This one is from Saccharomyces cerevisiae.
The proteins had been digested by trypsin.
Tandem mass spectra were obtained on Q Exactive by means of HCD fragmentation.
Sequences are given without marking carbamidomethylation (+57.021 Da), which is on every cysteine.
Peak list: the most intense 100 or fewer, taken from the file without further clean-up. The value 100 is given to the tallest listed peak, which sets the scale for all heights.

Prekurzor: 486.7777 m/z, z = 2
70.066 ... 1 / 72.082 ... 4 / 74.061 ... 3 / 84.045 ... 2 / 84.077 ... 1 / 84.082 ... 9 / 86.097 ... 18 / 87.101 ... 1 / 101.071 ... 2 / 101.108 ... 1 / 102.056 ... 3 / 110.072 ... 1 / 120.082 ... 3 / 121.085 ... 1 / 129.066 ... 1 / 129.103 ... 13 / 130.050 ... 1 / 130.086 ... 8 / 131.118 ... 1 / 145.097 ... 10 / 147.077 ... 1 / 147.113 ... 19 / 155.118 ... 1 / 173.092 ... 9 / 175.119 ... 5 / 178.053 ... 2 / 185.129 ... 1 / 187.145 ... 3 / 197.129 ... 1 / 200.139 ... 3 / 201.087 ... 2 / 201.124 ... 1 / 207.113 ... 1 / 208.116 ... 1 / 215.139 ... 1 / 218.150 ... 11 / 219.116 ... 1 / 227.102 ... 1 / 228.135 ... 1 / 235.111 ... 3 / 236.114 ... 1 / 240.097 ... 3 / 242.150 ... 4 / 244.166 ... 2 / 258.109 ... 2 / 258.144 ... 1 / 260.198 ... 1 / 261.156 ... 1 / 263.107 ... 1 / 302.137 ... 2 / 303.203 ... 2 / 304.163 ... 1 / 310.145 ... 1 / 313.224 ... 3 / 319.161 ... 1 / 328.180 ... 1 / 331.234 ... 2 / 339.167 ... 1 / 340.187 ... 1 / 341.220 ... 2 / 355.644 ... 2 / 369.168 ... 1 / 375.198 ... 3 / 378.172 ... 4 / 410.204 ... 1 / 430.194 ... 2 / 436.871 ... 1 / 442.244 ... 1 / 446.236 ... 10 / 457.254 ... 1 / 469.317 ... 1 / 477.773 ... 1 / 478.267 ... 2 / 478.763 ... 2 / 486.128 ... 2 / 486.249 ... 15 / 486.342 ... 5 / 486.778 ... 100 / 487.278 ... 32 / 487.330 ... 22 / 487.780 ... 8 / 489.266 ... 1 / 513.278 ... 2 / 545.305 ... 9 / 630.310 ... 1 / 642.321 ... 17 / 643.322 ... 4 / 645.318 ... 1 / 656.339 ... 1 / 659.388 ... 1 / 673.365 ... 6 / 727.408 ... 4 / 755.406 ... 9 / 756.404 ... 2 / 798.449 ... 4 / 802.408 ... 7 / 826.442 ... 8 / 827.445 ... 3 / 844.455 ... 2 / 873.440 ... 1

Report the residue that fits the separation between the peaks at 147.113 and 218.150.
With a residue mass of 71.037, alanine (A) matches the gap of 71.037.

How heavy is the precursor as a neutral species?
971.541 Da, from (m/z − 1.00728) × 2.

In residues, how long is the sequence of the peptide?
A total of 9 residues.

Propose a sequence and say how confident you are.
RVGEAEIAK
Estimated probability: 99%

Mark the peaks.
72.082 -> imm(V) | 84.045 -> imm(E-H2O) | 84.082 -> imm(K-NH3) | 86.097 -> imm(L/I) | 87.101 -> imm(L/I) iso1 | 101.108 -> imm(K) | 102.056 -> imm(E) | 129.103 -> y1-H2O | 130.086 -> y1-NH3 | 147.113 -> y1 | 200.139 -> y2-H2O | 201.124 -> y2-NH3 | 218.150 -> y2 | 240.097 -> internal-GEA-H2O | 258.109 -> internal-GEA | 313.224 -> y3-H2O | 331.234 -> y3 | 442.244 -> b4 | 477.773 -> precursor-H2O++ | 478.267 -> precursor-NH3++ | 486.778 -> precursor++ | 487.278 -> precursor++ iso1 | 487.780 -> precursor++ iso2 | 513.278 -> b5 | 642.321 -> b6 | 643.322 -> b6 iso1 | 727.408 -> a7 | 755.406 -> b7 | 756.404 -> b7 iso1 | 798.449 -> a8 | 826.442 -> b8 | 827.445 -> b8 iso1

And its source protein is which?
Acetyl-coenzyme A synthetase 2 (ACS2, P52910), residues 380 to 388.

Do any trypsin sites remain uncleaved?
The peptide has 1, after R1.